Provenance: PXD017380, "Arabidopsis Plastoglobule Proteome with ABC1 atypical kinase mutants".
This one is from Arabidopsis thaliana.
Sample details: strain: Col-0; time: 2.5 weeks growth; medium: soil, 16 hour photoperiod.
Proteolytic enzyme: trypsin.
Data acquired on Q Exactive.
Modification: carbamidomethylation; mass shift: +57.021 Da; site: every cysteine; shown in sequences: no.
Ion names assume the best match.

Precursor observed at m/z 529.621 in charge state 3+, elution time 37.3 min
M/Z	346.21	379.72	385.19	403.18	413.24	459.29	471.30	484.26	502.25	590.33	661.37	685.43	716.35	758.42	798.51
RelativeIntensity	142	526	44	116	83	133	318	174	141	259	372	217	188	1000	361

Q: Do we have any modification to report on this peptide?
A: Negative.

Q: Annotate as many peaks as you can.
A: y3 at 346.21; y7^2 at 379.72; internal SSVE at 403.18; y4 at 459.29; internal PAMLA at 484.26; b5 at 502.25; y5 at 590.33; y6 at 661.37; b7 at 716.35; y7 at 758.42

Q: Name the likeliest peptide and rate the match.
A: VSSVEVDLPAMLAQK, confident, 99%

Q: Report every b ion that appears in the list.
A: b5 and b7.